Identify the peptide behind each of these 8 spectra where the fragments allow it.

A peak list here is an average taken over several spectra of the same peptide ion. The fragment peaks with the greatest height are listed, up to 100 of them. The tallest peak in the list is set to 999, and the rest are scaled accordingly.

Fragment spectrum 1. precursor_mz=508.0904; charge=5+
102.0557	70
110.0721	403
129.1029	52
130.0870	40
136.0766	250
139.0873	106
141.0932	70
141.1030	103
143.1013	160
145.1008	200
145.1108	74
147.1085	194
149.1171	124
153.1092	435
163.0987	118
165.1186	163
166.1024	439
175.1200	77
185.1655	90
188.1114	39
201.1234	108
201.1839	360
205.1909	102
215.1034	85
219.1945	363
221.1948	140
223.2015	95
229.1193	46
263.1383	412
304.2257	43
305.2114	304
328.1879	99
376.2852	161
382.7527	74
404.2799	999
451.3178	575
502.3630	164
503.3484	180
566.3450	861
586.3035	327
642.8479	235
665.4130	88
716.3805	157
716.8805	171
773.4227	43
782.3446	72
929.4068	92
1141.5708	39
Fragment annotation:
451.3178	y1 +K[iTRAQ8plex]
566.3450	y2 +D
665.4130	y3 +V
404.2799	b1 +[iTRAQ8plex]-V
503.3484	b2 +V
586.3035	b9^2
642.8479	b10^2 +L
716.3805	b11^2 +F
376.2852	a1
201.1234	internal DL-28
215.1034	internal VD
229.1193	internal DL
328.1879	internal LVD
110.0721	imm(H)
305.2114	tag ion
716.8805	b11^2 iso1
Candidates: {"[iTRAQ8plex]-VVSGGTDNHLFLVDLVDK[iTRAQ8plex]": "90%"}
Order not shown by the fragments: S3-H9, L12-L15

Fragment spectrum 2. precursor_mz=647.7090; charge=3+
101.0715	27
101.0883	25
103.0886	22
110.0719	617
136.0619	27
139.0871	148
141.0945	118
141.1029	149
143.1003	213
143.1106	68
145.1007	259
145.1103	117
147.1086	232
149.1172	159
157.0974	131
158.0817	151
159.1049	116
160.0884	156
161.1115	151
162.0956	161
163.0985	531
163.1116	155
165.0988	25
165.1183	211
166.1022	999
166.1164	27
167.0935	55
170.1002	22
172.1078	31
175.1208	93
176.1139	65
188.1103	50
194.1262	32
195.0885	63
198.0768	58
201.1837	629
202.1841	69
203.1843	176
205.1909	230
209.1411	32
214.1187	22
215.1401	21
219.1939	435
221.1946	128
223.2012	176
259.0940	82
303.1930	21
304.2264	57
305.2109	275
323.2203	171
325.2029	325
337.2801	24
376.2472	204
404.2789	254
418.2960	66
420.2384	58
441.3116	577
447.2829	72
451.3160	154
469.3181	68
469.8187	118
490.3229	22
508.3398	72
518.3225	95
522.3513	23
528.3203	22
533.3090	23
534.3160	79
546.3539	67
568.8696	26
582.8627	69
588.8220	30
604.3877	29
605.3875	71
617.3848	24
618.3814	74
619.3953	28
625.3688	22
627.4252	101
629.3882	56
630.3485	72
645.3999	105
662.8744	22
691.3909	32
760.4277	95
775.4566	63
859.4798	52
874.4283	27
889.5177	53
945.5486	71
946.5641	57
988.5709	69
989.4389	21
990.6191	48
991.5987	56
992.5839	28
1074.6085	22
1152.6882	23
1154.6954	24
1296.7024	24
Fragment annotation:
451.3160	y1 +K[iTRAQ8plex]
508.3398	y2 +G
645.3999	y3 +H
760.4277	y4 +D
859.4798	y5 +V
662.8744	y10^2
404.2789	b1 +[iTRAQ8plex]-V
518.3225	b2 +N
617.3848	b3 +V
775.4566	b5 +GT
945.5486	b7 +IG
1296.7024	b10 +HVD
625.3688	y9-18^2
533.3090	b8-17^2
490.3229	a2
110.0719	imm(H)
305.2109	tag ion
946.5641	b7 iso1
Candidates: {"[iTRAQ8plex]-VNVGTIGHVDHGK[iTRAQ8plex]": "90%"}
Order not shown by the fragments: G4-T5, I6-G7

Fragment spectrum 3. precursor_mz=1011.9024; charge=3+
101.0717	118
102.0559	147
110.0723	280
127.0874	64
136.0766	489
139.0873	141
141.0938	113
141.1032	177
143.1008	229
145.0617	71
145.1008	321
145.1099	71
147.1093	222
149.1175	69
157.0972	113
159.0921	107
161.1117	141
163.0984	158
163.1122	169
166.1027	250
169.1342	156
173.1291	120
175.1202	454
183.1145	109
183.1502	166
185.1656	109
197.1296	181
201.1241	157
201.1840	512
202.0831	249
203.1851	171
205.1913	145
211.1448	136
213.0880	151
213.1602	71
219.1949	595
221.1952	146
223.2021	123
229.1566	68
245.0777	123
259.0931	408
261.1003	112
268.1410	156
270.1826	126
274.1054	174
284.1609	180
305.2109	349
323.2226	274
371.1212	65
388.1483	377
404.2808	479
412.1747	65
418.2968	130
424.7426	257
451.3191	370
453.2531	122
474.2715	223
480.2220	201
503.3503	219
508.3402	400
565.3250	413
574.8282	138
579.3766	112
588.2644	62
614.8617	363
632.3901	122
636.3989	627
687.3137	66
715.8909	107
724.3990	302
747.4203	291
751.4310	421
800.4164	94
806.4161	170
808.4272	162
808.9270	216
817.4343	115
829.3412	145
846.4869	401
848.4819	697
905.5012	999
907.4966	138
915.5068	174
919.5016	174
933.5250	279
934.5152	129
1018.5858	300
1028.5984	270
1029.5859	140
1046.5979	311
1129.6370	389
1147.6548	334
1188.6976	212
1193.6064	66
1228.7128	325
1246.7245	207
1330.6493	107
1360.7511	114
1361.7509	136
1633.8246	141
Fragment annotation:
451.3191	y1 +K[iTRAQ8plex]
508.3402	y2 +G
579.3766	y3 +A
636.3989	y4 +G
751.4310	y5 +N[Deamidated]
848.4819	y6 +P
424.7426	y6^2
905.5012	y7 +G
453.2531	y7^2
1018.5858	y8 +L
1188.6976	y10 +GL
404.2808	b1 +[iTRAQ8plex]-V
503.3503	b2 +V
632.3901	b3 +E
747.4203	b4 +D
846.4869	b5 +V
933.5250	b6 +S
1046.5979	b7 +L
1147.6548	b8 +T
1246.7245	b9 +V
1360.7511	b10 +N
915.5068	b6-18
1028.5984	b7-18
1129.6370	b8-18
1228.7128	b9-18
270.1826	internal IVG
274.1054	internal SGE
388.1483	internal NSGE
102.0559	imm(E)
305.2109	tag ion
934.5152	b6 iso1
1029.5859	b7-18 iso1
1361.7509	b10 iso1
Candidates: {"[iTRAQ8plex]-VVEDVSLTVNSGEIVGLLGPN[Deamidated]GAGK[iTRAQ8plex]": "99%"}
Order not shown by the fragments: S11-V15, G16-L17

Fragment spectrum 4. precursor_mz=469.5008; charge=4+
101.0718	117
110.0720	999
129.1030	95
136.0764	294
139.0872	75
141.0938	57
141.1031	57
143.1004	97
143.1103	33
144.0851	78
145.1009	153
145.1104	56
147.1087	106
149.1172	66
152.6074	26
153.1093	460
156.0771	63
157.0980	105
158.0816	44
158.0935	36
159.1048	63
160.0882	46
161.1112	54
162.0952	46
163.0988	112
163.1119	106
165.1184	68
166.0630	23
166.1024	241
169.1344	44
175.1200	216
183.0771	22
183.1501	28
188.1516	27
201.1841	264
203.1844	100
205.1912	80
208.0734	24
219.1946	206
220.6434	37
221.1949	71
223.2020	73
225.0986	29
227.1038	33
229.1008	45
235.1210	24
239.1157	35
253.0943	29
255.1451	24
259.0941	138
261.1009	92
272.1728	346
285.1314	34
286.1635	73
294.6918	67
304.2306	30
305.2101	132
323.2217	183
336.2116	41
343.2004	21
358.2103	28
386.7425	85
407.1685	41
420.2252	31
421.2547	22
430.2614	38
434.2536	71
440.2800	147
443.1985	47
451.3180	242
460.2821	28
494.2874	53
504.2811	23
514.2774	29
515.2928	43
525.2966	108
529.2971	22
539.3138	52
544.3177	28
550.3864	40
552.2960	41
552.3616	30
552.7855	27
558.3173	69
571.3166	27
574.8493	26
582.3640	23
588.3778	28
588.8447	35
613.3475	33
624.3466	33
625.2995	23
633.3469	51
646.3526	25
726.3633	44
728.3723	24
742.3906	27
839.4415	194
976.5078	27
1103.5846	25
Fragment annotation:
175.1200	y1 +R
514.2774	y4 +THT
613.3475	y5 +V
742.3906	y6 +E
839.4415	y7 +P
420.2252	y7^2
976.5078	y8 +H
525.2966	b2 +[iTRAQ8plex]-YG
158.0935	y1-17
440.2800	a1
101.0718	imm(Q)
110.0720	imm(H)
136.0764	imm(Y)
305.2101	tag ion
Candidates: {"[iTRAQ8plex]-YGVQFHPEVTHTR": "99%"}
Order not shown by the fragments: Y1-G2, V3-F5, T10-T12

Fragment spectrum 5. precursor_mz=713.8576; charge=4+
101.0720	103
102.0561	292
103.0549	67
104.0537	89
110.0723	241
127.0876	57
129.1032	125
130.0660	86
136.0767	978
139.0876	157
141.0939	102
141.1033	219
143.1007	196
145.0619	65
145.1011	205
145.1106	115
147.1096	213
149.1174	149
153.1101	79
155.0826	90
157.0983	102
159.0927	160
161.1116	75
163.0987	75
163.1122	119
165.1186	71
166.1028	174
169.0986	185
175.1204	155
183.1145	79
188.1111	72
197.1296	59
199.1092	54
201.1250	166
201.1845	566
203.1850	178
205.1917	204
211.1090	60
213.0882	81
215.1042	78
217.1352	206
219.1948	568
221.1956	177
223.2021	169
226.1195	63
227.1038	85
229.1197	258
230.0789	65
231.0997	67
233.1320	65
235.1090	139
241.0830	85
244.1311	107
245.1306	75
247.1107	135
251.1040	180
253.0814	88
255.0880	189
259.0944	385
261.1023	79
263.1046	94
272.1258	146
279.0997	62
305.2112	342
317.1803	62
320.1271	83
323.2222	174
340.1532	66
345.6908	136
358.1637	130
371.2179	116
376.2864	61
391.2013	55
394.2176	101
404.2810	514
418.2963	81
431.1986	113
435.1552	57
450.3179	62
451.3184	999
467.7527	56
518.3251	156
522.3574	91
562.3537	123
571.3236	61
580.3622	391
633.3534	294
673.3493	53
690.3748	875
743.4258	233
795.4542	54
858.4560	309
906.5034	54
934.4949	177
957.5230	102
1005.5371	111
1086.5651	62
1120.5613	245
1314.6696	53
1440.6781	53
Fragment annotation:
451.3184	y1 +K[iTRAQ8plex]
580.3622	y2 +E
743.4258	y3 +Y
858.4560	y4 +D
957.5230	y5 +V
1086.5651	y6 +E
1314.6696	y8 +VE
404.2810	b1 +[iTRAQ8plex]-V
518.3251	b2 +N
633.3534	b3 +D
690.3748	b4 +G
934.4949	b6 +PF
1005.5371	b7 +A
1120.5613	b8 +D
562.3537	y2-18
673.3493	b4-17
376.2864	a1
906.5034	a6
272.1258	internal N[Deamidated]GV
320.1271	internal FN[Deamidated]G
340.1532	internal VEE-18
358.1637	internal VEE
431.1986	internal PFAD
435.1552	internal DFN[Deamidated]G
102.0561	imm(E)
136.0767	imm(Y)
305.2112	tag ion
Candidates: {"[iTRAQ8plex]-VNDGPFADFN[Deamidated]GVVEEVDYEK[iTRAQ8plex]": "99%"}
Order not shown by the fragments: P5-F6, F9-V12, V13-E14

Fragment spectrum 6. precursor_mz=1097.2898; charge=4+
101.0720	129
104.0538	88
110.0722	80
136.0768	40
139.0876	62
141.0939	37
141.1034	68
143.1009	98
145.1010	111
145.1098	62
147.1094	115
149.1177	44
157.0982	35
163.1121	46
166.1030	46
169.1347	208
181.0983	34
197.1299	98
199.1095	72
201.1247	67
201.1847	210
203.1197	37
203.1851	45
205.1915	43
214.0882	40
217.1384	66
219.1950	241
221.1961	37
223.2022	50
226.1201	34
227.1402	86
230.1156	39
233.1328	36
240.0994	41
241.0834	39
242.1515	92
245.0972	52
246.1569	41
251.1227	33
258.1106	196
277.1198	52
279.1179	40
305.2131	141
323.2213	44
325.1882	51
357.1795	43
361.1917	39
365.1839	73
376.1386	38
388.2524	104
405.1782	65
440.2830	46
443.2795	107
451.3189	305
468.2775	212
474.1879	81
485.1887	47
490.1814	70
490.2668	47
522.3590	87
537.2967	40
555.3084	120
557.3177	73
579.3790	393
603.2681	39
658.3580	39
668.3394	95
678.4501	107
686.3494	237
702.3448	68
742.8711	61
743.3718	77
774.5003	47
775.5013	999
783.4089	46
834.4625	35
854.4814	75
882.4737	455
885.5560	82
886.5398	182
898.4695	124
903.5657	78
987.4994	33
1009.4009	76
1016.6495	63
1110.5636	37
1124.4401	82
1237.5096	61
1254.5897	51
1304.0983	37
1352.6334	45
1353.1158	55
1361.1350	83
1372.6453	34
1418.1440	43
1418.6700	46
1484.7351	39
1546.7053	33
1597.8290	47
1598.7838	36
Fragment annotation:
451.3189	y1 +K[iTRAQ8plex]
522.3590	y2 +A
579.3790	y3 +G
678.4501	y4 +V
775.5013	y5 +P
388.2524	y5^2
903.5657	y6 +Q
1016.6495	y7 +I
468.2775	b1 +[iTRAQ8plex]-Y
555.3084	b2 +S
686.3494	b3 +M
783.4089	b4 +P
882.4737	b5 +V
1110.5636	b7 +PM
1484.7351	b10 +M[Oxidation]NI
1597.8290	b11 +I
1254.5897	b20^2
1304.0983	b21^2 +V
1418.1440	b23^2 +DI
1546.7053	b25^2 +QE
886.5398	y6-17
537.2967	b2-18
668.3394	b3-18
1352.6334	b22-18^2
1353.1158	b22-17^2
440.2830	a1
658.3580	a3
854.4814	a5
157.0982	internal VG
169.1347	internal PV-28
197.1299	internal PV
226.1201	internal QP
230.1156	internal QE-28
240.0994	internal QE-18
242.1515	internal IQ
251.1227	internal FM-28
258.1106	internal QE
277.1198	internal EF
279.1179	internal FM
325.1882	internal QPV
357.1795	internal DIQ
376.1386	internal PMM[Oxidation]
405.1782	internal QEF
490.1814	internal PMM[Oxidation]N
603.2681	internal PMM[Oxidation]NI
101.0720	imm(Q)
104.0538	imm(M)
110.0722	imm(H)
136.0768	imm(Y)
305.2131	tag ion
Candidates: {"[iTRAQ8plex]-YSMPVPMM[Oxidation]NIIN[Deamidated]GGEHADNN[Deamidated]VDIQEFMIQPVGAK[iTRAQ8plex]": "35%", "[iTRAQ8plex]-YSMPVPMM[Oxidation]NIIN[Deamidated]GGEHADN[Deamidated]NVDIQEFMIQPVGAK[iTRAQ8plex]": "35%", "[iTRAQ8plex]-YSMPVPMM[Oxidation]N[Deamidated]IIN[Deamidated]GGEHADNNVDIQEFMIQPVGAK[iTRAQ8plex]": "10%", "[iTRAQ8plex]-YSMPVPMM[Oxidation]NIINGGEHADN[Deamidated]N[Deamidated]VDIQEFMIQPVGAK[iTRAQ8plex]": "10%"}
The peaks do not settle the modification site.

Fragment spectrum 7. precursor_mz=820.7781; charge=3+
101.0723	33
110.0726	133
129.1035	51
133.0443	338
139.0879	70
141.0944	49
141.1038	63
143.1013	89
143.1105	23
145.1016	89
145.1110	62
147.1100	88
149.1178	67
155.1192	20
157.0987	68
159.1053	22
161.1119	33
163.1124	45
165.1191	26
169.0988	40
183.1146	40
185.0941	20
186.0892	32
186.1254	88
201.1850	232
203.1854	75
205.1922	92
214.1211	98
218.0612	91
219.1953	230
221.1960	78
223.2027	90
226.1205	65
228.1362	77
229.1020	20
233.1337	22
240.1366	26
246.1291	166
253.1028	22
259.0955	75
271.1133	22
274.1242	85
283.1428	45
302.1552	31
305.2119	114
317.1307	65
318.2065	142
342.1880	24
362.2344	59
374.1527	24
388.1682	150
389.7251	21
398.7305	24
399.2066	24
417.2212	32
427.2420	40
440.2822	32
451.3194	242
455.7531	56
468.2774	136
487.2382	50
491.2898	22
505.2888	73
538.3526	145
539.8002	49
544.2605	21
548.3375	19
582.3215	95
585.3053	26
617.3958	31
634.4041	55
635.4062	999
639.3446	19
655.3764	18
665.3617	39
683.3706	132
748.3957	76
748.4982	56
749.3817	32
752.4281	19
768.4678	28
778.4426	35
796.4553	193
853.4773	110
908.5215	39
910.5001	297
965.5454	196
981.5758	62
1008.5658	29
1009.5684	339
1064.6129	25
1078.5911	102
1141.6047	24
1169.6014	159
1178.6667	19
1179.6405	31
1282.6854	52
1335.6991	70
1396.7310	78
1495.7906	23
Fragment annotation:
451.3194	y1 +K[iTRAQ8plex]
538.3526	y2 +S
635.4062	y3 +P
318.2065	y3^2
748.4982	y4 +I
908.5215	y5 +C[Carbamidomethyl]
965.5454	y6 +G
1064.6129	y7 +V
1178.6667	y8 +N
468.2774	b1 +[iTRAQ8plex]-Y
582.3215	b2 +N
683.3706	b3 +T
796.4553	b4 +L
853.4773	b5 +G
910.5001	b6 +G
1009.5684	b7 +V
1169.6014	b8 +C[Carbamidomethyl]
1282.6854	b9 +L
1396.7310	b10 +N
1495.7906	b11 +V
617.3958	y3-18
665.3617	b3-18
778.4426	b4-18
440.2822	a1
655.3764	a3
768.4678	a4
981.5758	a7
1141.6047	a8
129.1035	internal GV-28
157.0987	internal GV
185.0941	internal PS
186.1254	internal NV-28
214.1211	internal NV
218.0612	internal GC[Carbamidomethyl]
228.1362	internal LN
246.1291	internal C[Carbamidomethyl]L-28
274.1242	internal C[Carbamidomethyl]L
317.1307	internal GVC[Carbamidomethyl]
374.1527	internal GGVC[Carbamidomethyl]
388.1682	internal C[Carbamidomethyl]LN
487.2382	internal VC[Carbamidomethyl]LN
133.0443	imm(C(cam))
305.2119	tag ion
Candidates: {"[iTRAQ8plex]-YNTLGGVC[Carbamidomethyl]LNVGC[Carbamidomethyl]IPSK[iTRAQ8plex]": "99%"}
Order not shown by the fragments: none

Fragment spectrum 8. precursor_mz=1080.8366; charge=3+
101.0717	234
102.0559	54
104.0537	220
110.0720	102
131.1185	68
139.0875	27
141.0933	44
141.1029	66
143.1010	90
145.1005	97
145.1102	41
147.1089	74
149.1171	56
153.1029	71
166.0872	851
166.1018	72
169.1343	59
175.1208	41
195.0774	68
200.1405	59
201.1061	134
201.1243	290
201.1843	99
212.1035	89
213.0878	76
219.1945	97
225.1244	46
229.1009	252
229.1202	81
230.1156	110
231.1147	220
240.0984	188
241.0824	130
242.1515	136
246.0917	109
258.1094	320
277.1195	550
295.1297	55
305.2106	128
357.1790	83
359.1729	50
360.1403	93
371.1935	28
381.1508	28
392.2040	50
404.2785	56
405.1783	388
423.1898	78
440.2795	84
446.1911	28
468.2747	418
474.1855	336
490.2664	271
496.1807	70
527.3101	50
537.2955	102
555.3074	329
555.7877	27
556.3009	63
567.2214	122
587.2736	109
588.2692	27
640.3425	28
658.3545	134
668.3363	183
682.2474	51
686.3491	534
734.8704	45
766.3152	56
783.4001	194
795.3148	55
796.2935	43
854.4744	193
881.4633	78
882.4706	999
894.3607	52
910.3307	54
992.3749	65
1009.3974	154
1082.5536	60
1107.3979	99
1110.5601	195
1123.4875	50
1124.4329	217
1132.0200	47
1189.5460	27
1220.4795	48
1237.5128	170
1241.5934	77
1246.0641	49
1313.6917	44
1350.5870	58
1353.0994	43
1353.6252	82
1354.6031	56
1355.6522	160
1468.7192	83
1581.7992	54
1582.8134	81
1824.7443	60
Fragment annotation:
166.0872	y1 +F
295.1297	y2 +E
423.1898	y3 +Q
468.2747	b1 +[iTRAQ8plex]-Y
555.3074	b2 +S
686.3491	b3 +M
783.4001	b4 +P
882.4706	b5 +V
1110.5601	b7 +PM
1241.5934	b8 +M
1355.6522	b9 +N
1468.7192	b10 +I
1581.7992	b11 +I
1132.0200	b18^2
1246.0641	b20^2 +NN
1353.0994	b22^2 +VD
277.1195	y2-18
405.1783	y3-18
537.2955	b2-18
668.3363	b3-18
1123.4875	b18-17^2
440.2795	a1
527.3101	a2
658.3545	a3
854.4744	a5
1082.5536	a7
201.1061	internal MP-28
201.1243	internal IN[Deamidated]-28
229.1009	internal MP
229.1202	internal IN[Deamidated]
230.1156	internal QE-28
240.0984	internal QE-18
242.1515	internal IQ
246.0917	internal MN
258.1094	internal QE
357.1790	internal DIQ
359.1729	internal MNI
360.1403	internal PMM
371.1935	internal IQE
381.1508	internal GGEH
474.1855	internal PMMN
587.2736	internal PMMNI
101.0717	imm(Q)
102.0559	imm(E)
104.0537	imm(M)
110.0720	imm(H)
305.2106	tag ion
556.3009	b2 iso1
588.2692	internal PMMNI iso1
1582.8134	b11 iso1
Candidates: {"[iTRAQ8plex]-YSMPVPMMNIIN[Deamidated]GGEHADNNVDIQEF": "90%"}
Order not shown by the fragments: P6-M7, N12-D18, V21-D22

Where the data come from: In terms of species, the sample is from Escherichia coli. Precursor fragmentation: HCD.